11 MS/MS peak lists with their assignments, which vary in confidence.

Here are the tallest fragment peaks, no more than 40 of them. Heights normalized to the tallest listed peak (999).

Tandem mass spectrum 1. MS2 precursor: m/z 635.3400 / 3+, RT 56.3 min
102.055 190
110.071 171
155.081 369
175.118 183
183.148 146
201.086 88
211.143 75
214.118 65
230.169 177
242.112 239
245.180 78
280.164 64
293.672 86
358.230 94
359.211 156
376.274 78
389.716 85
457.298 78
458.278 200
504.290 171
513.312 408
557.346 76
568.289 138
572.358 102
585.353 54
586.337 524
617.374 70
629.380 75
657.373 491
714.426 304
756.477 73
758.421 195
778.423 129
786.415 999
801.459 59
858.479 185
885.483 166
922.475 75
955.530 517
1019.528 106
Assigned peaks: 102.055 [imm(E)] | 155.081 [internal-PG] | 175.118 [y1] | 183.148 [internal-PI-CO] | 201.086 [internal-AE] | 211.143 [internal-PI] | 230.169 [cleaved tag] | 242.112 [internal-PGS] | 359.211 [b1] | 389.716 [y6(2+)] | 458.278 [b2] | 504.290 [y4-CH4SO] | 568.289 [y4] | 586.337 [b3] | 617.374 [y5-CH4SO] | 629.380 [a4] | 657.373 [b4] | 714.426 [y6-CH4SO] | 758.421 [a5] | 778.423 [y6] | 786.415 [b5] | 801.459 [y7-CH4SO] | 858.479 [y8-CH4SO] | 885.483 [b6] | 922.475 [y8] | 955.530 [y9-CH4SO] | 1019.528 [y9]
Rank 1: (tmt)-Q(deam)VQAEVPGSPIFVM(ox)R
Est. probability: 95%
Elemental formula: C82[13C]4H139N20[15N]O25S
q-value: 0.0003

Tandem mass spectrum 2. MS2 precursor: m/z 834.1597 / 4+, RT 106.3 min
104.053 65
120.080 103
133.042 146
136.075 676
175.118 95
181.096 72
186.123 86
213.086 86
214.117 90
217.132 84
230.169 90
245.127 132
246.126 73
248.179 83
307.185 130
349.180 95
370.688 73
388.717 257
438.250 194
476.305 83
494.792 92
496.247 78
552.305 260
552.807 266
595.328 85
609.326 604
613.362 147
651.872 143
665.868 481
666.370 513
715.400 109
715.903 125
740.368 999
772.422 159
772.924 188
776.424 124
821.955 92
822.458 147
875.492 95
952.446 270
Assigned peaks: 104.053 [imm(M)] | 120.080 [imm(F)] | 133.042 [imm(C(cam))] | 136.075 [imm(Y)] | 175.118 [y1] | 186.123 [internal-VN-CO] | 213.086 [internal-PD] | 214.117 [internal-VN] | 217.132 [internal-PF-CO] | 230.169 [cleaved tag] | 245.127 [internal-PF] | 307.185 [b3(2+)] | 349.180 [y3] | 370.688 [y6(2+)] | 388.717 [b4(2+)] | 438.250 [b5(2+)] | 476.305 [b2] | 494.792 [b6(2+)] | 496.247 [y4] | 552.305 [b7(2+)] | 552.807 [b7(2+) 13C] | 609.326 [b8(2+)] | 613.362 [b3] | 665.868 [b9(2+)] | 666.370 [b9(2+) 13C] | 715.400 [b10(2+)] | 715.903 [b10(2+) 13C] | 740.368 [y6] | 772.422 [b11(2+)] | 772.924 [b11(2+) 13C] | 776.424 [b4] | 821.955 [b12(2+)] | 822.458 [b12(2+) 13C] | 875.492 [b5] | 952.446 [y8]
Rank 1: (tmt)-VFHYVLDNLVNVMN(deam)GYC(cam)LPDPFFSSR
Est. probability: 80%
Lower-ranked matches: (tmt)-VFHYVLDNLVNVMNGYC(cam)LPDPFFSSR via the M+1 peak (prob. 5%)
Either deamidation, or the instrument picked a heavier isotope.

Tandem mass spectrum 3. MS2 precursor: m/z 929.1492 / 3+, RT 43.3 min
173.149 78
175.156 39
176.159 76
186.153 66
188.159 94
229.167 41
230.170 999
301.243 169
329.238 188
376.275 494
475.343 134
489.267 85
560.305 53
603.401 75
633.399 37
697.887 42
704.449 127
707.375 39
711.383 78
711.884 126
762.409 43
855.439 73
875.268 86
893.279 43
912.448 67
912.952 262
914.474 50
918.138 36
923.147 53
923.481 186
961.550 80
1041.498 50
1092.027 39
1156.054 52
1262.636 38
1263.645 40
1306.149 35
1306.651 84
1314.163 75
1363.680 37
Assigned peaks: 230.170 [cleaved tag] | 301.243 [a1] | 329.238 [b1] | 376.275 [y1] | 475.343 [y2] | 489.267 [b2] | 560.305 [b3] | 603.401 [y3] | 704.449 [y4] | 707.375 [b4] | 711.884 [b8(2+)] | 762.409 [b9(2+)] | 855.439 [b11(2+)] | 912.952 [b12(2+)] | 923.147 [p-H2O(3+)] | 923.481 [p-NH3(3+)] | 961.550 [y6] | 1041.498 [b14(2+)] | 1092.027 [b15(2+)] | 1156.054 [b16(2+)] | 1262.636 [y9] | 1263.645 [y9 13C] | 1363.680 [y10]
Rank 1: (tmt)-VC(cam)AFNN(deam)K(tmt)ETGEDQETQVK(tmt)
Est. probability: 35%
Lower-ranked matches: (tmt)-VC(cam)AFN(deam)NK(tmt)ETGEDQETQVK(tmt) (prob. 35%); (tmt)-VC(cam)AFNNK(tmt)ETGEDQETQVK(tmt) via the M+1 peak (prob. 30%)

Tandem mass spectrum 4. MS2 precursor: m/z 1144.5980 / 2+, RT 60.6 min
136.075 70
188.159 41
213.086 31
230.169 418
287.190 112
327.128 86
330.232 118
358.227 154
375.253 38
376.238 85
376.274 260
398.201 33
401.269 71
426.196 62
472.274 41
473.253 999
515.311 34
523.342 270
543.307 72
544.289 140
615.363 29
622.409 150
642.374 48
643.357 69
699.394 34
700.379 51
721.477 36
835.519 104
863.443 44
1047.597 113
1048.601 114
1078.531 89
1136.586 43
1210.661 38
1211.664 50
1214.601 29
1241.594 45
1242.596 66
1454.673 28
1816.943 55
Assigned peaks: 136.075 [imm(Y)] | 213.086 [internal-PD] | 230.169 [cleaved tag] | 287.190 [b1] | 327.128 [internal-PDN] | 330.232 [a2] | 358.227 [b2] | 376.274 [y1] | 426.196 [internal-PDNV] | 473.253 [b3] | 523.342 [y2] | 544.289 [b4] | 615.363 [a5] | 622.409 [y3] | 643.357 [b5] | 700.379 [b6] | 721.477 [y4] | 835.519 [y5] | 863.443 [b7] | 1047.597 [y7] | 1048.601 [y7 13C] | 1078.531 [b9] | 1210.661 [y8] | 1211.664 [y8 13C] | 1241.594 [b10] | 1242.596 [b10 13C]
Rank 1: (tmt)-GAN(deam)AVGYTNYPDNVVFK(tmt)
Est. probability: 98%
Elemental formula: C99[13C]8H160N22[15N]2O31

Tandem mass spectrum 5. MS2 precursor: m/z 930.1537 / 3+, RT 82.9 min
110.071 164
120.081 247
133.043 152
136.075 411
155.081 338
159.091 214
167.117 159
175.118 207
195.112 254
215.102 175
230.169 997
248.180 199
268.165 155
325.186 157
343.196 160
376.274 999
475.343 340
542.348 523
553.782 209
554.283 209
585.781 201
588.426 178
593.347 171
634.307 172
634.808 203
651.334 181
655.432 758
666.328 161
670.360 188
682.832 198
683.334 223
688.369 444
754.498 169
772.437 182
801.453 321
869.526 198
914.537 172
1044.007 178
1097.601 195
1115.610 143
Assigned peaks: 175.118 [y1] | 230.169 [cleaved tag] | 553.782 [y12-CH4SO(2+)] | 554.283 [y12-CH4SO(2+) 13C] | 585.781 [y12(2+)] | 634.307 [y13(2+)] | 634.808 [y13(2+) 13C] | 670.360 [b4-H2O] | 682.832 [y14(2+)] | 683.334 [y14(2+) 13C] | 688.369 [b4] | 801.453 [b5] | 914.537 [b6] | 1097.601 [b8-H2O] | 1115.610 [b8]
Rank 1: (tmt)-SLEEILNSIPPPPPPAM(ox)ASEAGAPR via the M+2 peak
Est. probability: 85%
Elemental formula: C120[13C]4H201N30[15N]O39S
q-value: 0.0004

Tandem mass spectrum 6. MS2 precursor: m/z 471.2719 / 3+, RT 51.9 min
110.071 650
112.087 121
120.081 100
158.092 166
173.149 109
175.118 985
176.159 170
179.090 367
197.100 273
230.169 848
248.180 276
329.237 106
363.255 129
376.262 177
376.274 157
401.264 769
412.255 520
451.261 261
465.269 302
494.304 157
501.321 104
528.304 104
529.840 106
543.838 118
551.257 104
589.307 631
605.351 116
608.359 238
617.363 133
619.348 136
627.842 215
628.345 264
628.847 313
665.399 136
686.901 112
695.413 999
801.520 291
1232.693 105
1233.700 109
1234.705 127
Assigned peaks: 112.087 [imm(R-NH3)] | 158.092 [y1-NH3] | 175.118 [y1] | 230.169 [cleaved tag] | 329.237 [b1] | 401.264 [b3(2+)] | 465.269 [p-H2O(3+)] | 494.304 [b4(2+)] | 543.838 [b5(2+)] | 619.348 [b6(2+)] | 801.520 [b3]
Rank 1: (tmt)-VK(tmt)DWVER and a sodium ion in place of a proton (+21.982 Da), position not fixed by the fragments
Est. probability: 90%

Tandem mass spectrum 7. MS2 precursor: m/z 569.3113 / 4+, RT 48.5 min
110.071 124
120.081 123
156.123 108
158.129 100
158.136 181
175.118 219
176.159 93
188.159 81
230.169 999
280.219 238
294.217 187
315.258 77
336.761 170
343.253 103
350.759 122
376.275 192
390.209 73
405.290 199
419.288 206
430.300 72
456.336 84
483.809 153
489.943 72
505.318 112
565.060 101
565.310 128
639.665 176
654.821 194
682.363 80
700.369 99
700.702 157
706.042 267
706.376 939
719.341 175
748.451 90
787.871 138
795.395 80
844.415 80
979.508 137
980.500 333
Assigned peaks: 110.071 [imm(H)] | 120.081 [imm(F)] | 230.169 [cleaved tag] | 294.217 [b1(2+)] | 350.759 [b2(2+)] | 376.275 [y1] | 419.288 [b3(2+)] | 483.809 [b4(2+)] | 565.060 [p-NH3(4+)] | 565.310 [p-NH3(4+) 13C] | 654.821 [y8(2+)] | 719.341 [y9(2+)] | 787.871 [y10(2+)] | 844.415 [y11(2+)]
Rank 1: (tmt)-K(tmt)LHEYNTQFQEK(tmt) with a sodium ion in place of a proton (+21.982 Da); the site is not settled
Est. probability: 30%

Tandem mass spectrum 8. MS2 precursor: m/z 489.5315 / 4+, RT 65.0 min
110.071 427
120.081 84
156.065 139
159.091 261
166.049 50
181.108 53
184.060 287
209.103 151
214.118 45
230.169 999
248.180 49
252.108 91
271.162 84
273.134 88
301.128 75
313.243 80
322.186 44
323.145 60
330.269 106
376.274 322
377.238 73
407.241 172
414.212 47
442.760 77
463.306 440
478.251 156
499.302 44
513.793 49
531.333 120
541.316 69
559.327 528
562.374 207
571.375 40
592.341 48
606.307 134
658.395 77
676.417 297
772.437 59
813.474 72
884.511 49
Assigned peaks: 110.071 [imm(H)] | 159.091 [imm(W)] | 181.108 [internal-AH-CO] | 209.103 [internal-AH] | 214.118 [internal-VN] | 230.169 [cleaved tag] | 252.108 [internal-HN] | 271.162 [b2-H2O(2+)] | 273.134 [internal-NW-CO] | 301.128 [internal-NW] | 322.186 [internal-LAH] | 323.145 [internal-AHN] | 376.274 [y1] | 407.241 [y5(2+)] | 414.212 [internal-NWL] | 442.760 [y6(2+)] | 463.306 [y2] | 499.302 [y7(2+)] | 531.333 [a2] | 541.316 [b2-H2O] | 559.327 [b2] | 562.374 [y3] | 592.341 [y8(2+)] | 658.395 [b3] | 676.417 [y4] | 772.437 [b4] | 813.474 [y5] | 884.511 [y6]
Rank 1: (tmt)-TK(succ)VNWLAHNVSK(tmt)
Est. probability: 90%
Elemental formula: C83[13C]8H145N21[15N]2O24
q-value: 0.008

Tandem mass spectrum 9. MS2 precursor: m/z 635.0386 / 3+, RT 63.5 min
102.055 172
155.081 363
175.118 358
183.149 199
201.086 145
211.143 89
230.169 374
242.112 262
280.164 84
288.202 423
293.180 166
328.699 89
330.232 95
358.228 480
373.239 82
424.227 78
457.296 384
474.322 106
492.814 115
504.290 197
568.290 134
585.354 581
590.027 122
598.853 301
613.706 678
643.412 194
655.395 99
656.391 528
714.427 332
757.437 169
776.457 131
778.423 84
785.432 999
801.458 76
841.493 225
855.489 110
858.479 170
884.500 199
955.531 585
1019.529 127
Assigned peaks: 175.118 [y1] | 230.169 [cleaved tag] | 288.202 [y2] | 613.706 [p-CH4SO(3+)] | 643.412 [y5] | 855.489 [y7]
Rank 1: (tmt)-M(ox)NSIK(tmt)PDLIQ(deam)LR
Est. probability: 65%

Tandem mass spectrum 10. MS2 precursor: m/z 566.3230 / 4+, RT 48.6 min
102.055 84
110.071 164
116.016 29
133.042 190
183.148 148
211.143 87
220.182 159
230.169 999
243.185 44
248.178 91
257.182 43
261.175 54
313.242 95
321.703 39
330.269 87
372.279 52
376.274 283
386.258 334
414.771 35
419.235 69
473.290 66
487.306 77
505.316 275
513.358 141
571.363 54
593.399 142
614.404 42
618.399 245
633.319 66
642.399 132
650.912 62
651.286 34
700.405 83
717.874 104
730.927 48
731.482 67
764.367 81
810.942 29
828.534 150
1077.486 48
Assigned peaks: 102.055 [imm(E)] | 133.042 [imm(C(cam))] | 183.148 [internal-PL-CO] | 211.143 [internal-PL] | 230.169 [cleaved tag] | 248.178 [b2-H2O(2+)] | 257.182 [b2(2+)] | 321.703 [b3(2+)] | 376.274 [y1] | 414.771 [y5(2+)] | 473.290 [internal-DK(tmt)] | 487.306 [y2-H2O] | 505.316 [y2] | 513.358 [b2] | 593.399 [y6(2+)] | 614.404 [a3] | 618.399 [y3] | 633.319 [internal-C(cam)DK(tmt)] | 642.399 [b3] | 650.912 [y7(2+)] | 717.874 [b7(2+)] | 730.927 [y8(2+)] | 731.482 [y4] | 810.942 [y9(2+)] | 828.534 [y5] | 1077.486 [b6]
Rank 1: (tmt)-LK(ac)EC(cam)C(cam)DK(tmt)PLLEK(tmt)
Est. probability: 90%
Elemental formula: C91[13C]12H175N20[15N]3O28S2
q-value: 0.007

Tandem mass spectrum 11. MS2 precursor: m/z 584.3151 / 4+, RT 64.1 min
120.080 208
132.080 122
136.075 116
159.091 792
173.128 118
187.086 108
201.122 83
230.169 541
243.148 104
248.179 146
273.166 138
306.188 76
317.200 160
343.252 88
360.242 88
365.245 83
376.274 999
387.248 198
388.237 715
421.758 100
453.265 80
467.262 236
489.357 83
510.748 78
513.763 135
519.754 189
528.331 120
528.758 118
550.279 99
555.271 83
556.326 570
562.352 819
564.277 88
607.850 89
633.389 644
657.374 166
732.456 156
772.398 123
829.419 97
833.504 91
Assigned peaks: 159.091 [imm(W)] | 173.128 [internal-TV-CO] | 201.122 [internal-TV] | 230.169 [cleaved tag] | 273.166 [y2-NH3(2+)] | 317.200 [b1] | 360.242 [a2] | 376.274 [y1] | 388.237 [b2] | 528.331 [a4] | 556.326 [b4] | 562.352 [y2] | 633.389 [y3] | 657.374 [b5] | 732.456 [y4] | 772.398 [b6] | 829.419 [b7] | 833.504 [y5]
Rank 1: (tmt)-SAPATDGSGTALGWTVAWK(tmt)
Est. probability: 99%
Elemental formula: C100[13C]8H166N24[15N]2O31
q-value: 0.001

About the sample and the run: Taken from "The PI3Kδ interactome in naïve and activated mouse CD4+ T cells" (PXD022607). Biological source: Mus musculus. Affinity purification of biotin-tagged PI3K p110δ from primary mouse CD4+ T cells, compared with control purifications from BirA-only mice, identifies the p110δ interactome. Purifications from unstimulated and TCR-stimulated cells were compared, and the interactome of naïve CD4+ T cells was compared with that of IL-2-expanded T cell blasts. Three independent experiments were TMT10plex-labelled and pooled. Conditions of this sample: material: CD4+ T cell blasts; extract: streptavidin affinity purification; mixed: p110δ-AviTag vs control pull-down, unstimulated vs TCR-stimulated. Digested with trypsin. Acquired on Q Exactive Plus with HCD.